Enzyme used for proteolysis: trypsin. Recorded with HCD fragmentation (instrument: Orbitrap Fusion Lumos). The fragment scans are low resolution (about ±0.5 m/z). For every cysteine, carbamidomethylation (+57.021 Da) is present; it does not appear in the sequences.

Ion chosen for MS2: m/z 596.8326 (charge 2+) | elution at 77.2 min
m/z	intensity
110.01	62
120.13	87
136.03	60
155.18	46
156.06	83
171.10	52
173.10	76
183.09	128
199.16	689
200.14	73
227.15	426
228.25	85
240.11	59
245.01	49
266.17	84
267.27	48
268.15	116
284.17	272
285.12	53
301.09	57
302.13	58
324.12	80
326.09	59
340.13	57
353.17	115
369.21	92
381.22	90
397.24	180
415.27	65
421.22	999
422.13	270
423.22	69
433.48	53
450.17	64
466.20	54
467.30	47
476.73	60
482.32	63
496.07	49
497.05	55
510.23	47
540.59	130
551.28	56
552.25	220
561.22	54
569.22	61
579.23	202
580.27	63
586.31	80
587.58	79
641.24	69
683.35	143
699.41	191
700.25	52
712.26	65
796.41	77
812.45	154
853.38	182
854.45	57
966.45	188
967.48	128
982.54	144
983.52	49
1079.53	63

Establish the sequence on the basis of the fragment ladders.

Precursor m/z = 596.8326, charge = 2+, neutral mass = 1191.651 Da.

y ladder from the C-terminus, baseline water + proton = 19.018:
y1 156.06: +137.04 = H
y3 324.12: +168.06 = maybe A + P; order not shown
y4 421.22: +97.10 = P
y5 552.25: +131.03 = M
y6 683.35: +131.10 = M
y7 796.41: +113.06 = L/I
y8 853.38: +56.97 = G
y9 966.45: +113.07 = L/I
y10 1079.53: +113.08 = L/I
Step from the last y ion to MH+: 113.13 = L/I

b series, N-terminal end first, starting from the mass of a proton (1.007):
b? 340.13: +339.12 = a gap that this step does not resolve
b? 397.24: +57.11 = G
b? 510.23: +112.99 = L/I

Result: LLLGLMMP{168.06}H, incomplete where a mass is shown. Any L could be I.

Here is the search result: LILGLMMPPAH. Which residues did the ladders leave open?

Gap 168.06 -> PA (168.090)
Peptide mass: 1191.651 Da (calculated).

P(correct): 0.99
Marked peaks:
m/z 421.22: y4
m/z 199.16: a2
m/z 227.15: b2 or y2
m/z 422.13: y4 isotope
m/z 552.25: y5
m/z 966.45: y9
m/z 853.38: y8
m/z 397.24: b4
m/z 683.35: y6
m/z 540.59: y10^2
m/z 967.48: y9 isotope
m/z 369.21: a4
m/z 156.06: y1
m/z 324.12: y3
m/z 796.41: y7
m/z 482.32: a5
m/z 1079.53: y10
m/z 110.01: immonium H
m/z 340.13: b3
m/z 854.45: y8 isotope
m/z 510.23: b5